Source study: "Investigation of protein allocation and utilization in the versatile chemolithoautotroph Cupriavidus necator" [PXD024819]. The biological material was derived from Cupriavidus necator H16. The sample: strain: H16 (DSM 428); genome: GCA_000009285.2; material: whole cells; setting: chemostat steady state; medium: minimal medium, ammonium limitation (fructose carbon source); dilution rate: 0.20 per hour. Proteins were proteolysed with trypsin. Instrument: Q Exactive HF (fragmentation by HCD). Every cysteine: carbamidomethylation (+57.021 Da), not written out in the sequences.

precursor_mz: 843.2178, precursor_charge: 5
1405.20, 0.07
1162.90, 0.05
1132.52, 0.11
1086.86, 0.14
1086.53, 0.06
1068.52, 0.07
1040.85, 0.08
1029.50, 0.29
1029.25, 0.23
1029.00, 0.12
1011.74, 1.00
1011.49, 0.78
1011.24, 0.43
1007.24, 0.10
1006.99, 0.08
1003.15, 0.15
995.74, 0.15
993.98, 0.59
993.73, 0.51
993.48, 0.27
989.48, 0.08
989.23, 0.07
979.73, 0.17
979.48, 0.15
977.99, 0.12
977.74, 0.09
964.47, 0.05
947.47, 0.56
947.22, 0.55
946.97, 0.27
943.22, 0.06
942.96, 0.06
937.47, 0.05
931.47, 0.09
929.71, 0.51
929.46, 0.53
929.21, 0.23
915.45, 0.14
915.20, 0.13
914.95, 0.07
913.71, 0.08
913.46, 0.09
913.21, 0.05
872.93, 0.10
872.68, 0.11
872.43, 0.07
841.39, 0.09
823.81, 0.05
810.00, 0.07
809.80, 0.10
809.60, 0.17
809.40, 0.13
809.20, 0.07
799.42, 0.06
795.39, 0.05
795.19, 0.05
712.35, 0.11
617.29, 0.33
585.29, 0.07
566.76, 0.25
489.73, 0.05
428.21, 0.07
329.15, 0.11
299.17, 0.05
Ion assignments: y(6) 712.35, y(7) +E 841.39, y(8)++ +H 489.73, y(10) +PG 1132.52, y(10)++ 566.76, y(11)++ +T 617.29, y(27)+++ 1003.15, y(28)+++ +I 1040.85, y(29)+++ +H 1086.53, y(31)+++ +TQ 1162.90, y(38)^5 809.20, b(4) 299.17, b(5) +E 428.21, y(10)-CH4SO 1068.52, y(11)-CH4SO++ 585.29, b(11)-H2O 937.47, y(38)^5 M+1 809.40, y(38)^5 M+2 809.60, y(38)^5 M+3 809.80, y(29)+++ M+1 1086.86
Plausible peptides:
#1 VAAGEAGGITQHIGAYHVETDRGVITFLDTPGHEAFTAM[Oxidation]R (prob. 90%)
PTMs: oxidation on M39
Formula: C184H283N53O59S
Precursor error: +0.8 ppm
Cleavages seen: 12 of 39
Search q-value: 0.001
Observed mass: 4211.053 Da